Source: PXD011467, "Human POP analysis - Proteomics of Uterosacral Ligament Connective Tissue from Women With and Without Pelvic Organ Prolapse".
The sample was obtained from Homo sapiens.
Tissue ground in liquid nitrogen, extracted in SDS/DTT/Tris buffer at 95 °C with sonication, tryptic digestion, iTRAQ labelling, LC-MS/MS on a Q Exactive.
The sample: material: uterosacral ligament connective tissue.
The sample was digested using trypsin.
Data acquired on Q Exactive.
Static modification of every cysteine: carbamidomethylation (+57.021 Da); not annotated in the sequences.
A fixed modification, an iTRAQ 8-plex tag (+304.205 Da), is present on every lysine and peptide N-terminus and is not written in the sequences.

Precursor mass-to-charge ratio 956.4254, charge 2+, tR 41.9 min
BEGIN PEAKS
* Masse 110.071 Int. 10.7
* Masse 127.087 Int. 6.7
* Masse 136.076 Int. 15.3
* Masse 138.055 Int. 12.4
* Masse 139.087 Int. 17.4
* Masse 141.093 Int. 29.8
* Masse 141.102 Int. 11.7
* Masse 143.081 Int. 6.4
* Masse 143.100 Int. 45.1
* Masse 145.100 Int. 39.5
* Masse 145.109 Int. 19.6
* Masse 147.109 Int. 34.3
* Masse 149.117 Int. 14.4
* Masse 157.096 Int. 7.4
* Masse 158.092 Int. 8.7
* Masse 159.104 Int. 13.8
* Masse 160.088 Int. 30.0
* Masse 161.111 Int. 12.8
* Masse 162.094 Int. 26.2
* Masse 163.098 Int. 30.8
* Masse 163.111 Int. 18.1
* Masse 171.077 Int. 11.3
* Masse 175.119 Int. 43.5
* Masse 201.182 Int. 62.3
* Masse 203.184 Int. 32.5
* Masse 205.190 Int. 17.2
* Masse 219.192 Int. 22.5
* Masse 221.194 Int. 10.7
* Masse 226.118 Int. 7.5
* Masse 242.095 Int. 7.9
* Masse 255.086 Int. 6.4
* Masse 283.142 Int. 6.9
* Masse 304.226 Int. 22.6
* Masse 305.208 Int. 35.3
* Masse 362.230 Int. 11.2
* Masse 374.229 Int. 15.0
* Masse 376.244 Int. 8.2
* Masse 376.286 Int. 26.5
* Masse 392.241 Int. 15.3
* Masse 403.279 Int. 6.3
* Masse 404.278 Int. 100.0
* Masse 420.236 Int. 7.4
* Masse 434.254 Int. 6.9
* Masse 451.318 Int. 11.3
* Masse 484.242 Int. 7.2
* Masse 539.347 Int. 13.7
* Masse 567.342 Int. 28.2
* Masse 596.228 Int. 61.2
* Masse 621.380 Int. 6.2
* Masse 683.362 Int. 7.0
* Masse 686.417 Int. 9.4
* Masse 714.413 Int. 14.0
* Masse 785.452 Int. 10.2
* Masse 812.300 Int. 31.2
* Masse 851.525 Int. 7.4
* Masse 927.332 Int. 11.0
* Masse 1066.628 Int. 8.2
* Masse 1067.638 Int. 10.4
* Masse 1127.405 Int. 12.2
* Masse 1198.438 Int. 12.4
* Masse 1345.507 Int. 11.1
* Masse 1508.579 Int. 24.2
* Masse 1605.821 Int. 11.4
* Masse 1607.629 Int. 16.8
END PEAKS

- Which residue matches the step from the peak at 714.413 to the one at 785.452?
  The gap amounts to 71.039; the matching residue is alanine (A) at residue mass 71.037.

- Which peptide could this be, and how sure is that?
  VYFAAEDTDCCTR - near certain

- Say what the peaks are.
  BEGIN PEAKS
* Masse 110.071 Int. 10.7 [?]
* Masse 127.087 Int. 6.7 [?]
* Masse 136.076 Int. 15.3 [immonium Y]
* Masse 138.055 Int. 12.4 [?]
* Masse 139.087 Int. 17.4 [?]
* Masse 141.093 Int. 29.8 [?]
* Masse 141.102 Int. 11.7 [?]
* Masse 143.081 Int. 6.4 [?]
* Masse 143.100 Int. 45.1 [?]
* Masse 145.100 Int. 39.5 [?]
* Masse 145.109 Int. 19.6 [?]
* Masse 147.109 Int. 34.3 [?]
* Masse 149.117 Int. 14.4 [?]
* Masse 157.096 Int. 7.4 [?]
* Masse 158.092 Int. 8.7 [y1-NH3+]
* Masse 159.104 Int. 13.8 [?]
* Masse 160.088 Int. 30.0 [?]
* Masse 161.111 Int. 12.8 [?]
* Masse 162.094 Int. 26.2 [?]
* Masse 163.098 Int. 30.8 [?]
* Masse 163.111 Int. 18.1 [?]
* Masse 171.077 Int. 11.3 [?]
* Masse 175.119 Int. 43.5 [y1+]
* Masse 201.182 Int. 62.3 [?]
* Masse 203.184 Int. 32.5 [?]
* Masse 205.190 Int. 17.2 [?]
* Masse 219.192 Int. 22.5 [?]
* Masse 221.194 Int. 10.7 [?]
* Masse 226.118 Int. 7.5 [?]
* Masse 242.095 Int. 7.9 [?]
* Masse 255.086 Int. 6.4 [?]
* Masse 283.142 Int. 6.9 [?]
* Masse 304.226 Int. 22.6 [?]
* Masse 305.208 Int. 35.3 [?]
* Masse 362.230 Int. 11.2 [?]
* Masse 374.229 Int. 15.0 [?]
* Masse 376.244 Int. 8.2 [?]
* Masse 376.286 Int. 26.5 [a1+]
* Masse 392.241 Int. 15.3 [?]
* Masse 403.279 Int. 6.3 [?]
* Masse 404.278 Int. 100.0 [b1+]
* Masse 420.236 Int. 7.4 [?]
* Masse 434.254 Int. 6.9 [?]
* Masse 451.318 Int. 11.3 [?]
* Masse 484.242 Int. 7.2 [?]
* Masse 539.347 Int. 13.7 [a2+]
* Masse 567.342 Int. 28.2 [b2+]
* Masse 596.228 Int. 61.2 [y4+]
* Masse 621.380 Int. 6.2 [?]
* Masse 683.362 Int. 7.0 [?]
* Masse 686.417 Int. 9.4 [a3+]
* Masse 714.413 Int. 14.0 [b3+]
* Masse 785.452 Int. 10.2 [b4+]
* Masse 812.300 Int. 31.2 [y6+]
* Masse 851.525 Int. 7.4 [?]
* Masse 927.332 Int. 11.0 [y7+]
* Masse 1066.628 Int. 8.2 [?]
* Masse 1067.638 Int. 10.4 [?]
* Masse 1127.405 Int. 12.2 [y9+]
* Masse 1198.438 Int. 12.4 [y10+]
* Masse 1345.507 Int. 11.1 [y11+]
* Masse 1508.579 Int. 24.2 [y12+]
* Masse 1605.821 Int. 11.4 [?]
* Masse 1607.629 Int. 16.8 [?]
END PEAKS

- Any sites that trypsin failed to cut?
  Missed sites: 0.

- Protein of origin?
  Phospholipid scramblase 1 (PLSCR1, O15162), residues 139 to 151.